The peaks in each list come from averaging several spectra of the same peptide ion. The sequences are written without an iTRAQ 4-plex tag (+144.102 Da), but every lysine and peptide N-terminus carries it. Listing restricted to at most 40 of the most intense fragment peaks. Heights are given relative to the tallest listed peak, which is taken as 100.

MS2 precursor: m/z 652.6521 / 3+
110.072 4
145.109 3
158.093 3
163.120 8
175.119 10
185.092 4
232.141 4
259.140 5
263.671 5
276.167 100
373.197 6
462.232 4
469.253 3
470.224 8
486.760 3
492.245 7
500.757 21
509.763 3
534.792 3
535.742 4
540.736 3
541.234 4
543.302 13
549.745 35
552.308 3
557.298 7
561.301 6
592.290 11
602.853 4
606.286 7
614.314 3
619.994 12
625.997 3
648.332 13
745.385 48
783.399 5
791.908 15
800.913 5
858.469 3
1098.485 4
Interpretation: RRS[+79.9663]ESSGNLPSVADTR, probability 65% / RRSESS[+79.9663]GNLPSVADTR, probability 15% / RRSES[+79.9663]SGNLPSVADTR, probability 15%
Protein's organism: Mus musculus
What each peak is for the first candidate: 175.119 y1+, 276.167 y2+, 462.232 y4+, 561.301 y5+, 648.332 y6+, 745.385 y7+, 373.197 y7++, 858.469 y8+, 486.760 y9++, 1098.485 b8+, 549.745 b8++, 606.286 b9++, 158.093 y1-NH3+, 259.140 y2-NH3+, 263.671 b3-H3PO4++, 500.757 b8-H3PO4++, 540.736 b8-H2O++, 541.234 b8-NH3++, 557.298 b9-H3PO4++, 791.908 b14-H3PO4++, 619.994 prec-H3PO4+++, 185.092 internal PS, 470.224 internal PSVAD, 145.109 cleaved tag

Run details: Sample source (organism): Mus musculus. These are HCD spectra.